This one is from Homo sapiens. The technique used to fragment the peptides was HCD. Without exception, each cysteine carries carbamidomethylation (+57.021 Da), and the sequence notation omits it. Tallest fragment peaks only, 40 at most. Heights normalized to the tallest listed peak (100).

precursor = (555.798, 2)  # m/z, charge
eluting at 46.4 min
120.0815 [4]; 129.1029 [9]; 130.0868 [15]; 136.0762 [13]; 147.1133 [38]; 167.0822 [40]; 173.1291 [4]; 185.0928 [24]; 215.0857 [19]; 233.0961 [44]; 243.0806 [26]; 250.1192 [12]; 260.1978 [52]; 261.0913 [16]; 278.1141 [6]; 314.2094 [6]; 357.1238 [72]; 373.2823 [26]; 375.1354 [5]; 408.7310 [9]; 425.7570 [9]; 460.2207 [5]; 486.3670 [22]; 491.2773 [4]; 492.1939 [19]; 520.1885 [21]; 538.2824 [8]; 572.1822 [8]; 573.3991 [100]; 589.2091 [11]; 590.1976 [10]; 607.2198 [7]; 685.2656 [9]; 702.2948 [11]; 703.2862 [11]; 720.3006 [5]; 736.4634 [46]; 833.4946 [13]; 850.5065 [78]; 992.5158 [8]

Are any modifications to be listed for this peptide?
Negative.

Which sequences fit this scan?
EMNYSLILK, confident

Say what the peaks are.
573.40 is y5, 850.51 is y7, 357.12 is b3-H2O, 260.20 is y2, 736.46 is y6, 233.10 is a2, 147.11 is y1, 243.08 is b2-H2O, 373.28 is y3, 486.37 is y4, 520.19 is b4-H2O, 261.09 is b2, 130.09 is y1-NH3, 136.08 is imm Y, 250.12 is NY-CO internal, 425.76 is y7²⁺, 129.10 is y1-H2O, 607.22 is b5-H2O, 278.11 is NY internal, 314.21 is SLI internal, 720.30 is b6-H2O, 375.14 is b3, 491.28 is y8²⁺

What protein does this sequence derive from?
Glutamate--cysteine ligase catalytic subunit (GCLC, P48506), residues 596 to 604.

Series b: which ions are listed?
b2 and b3.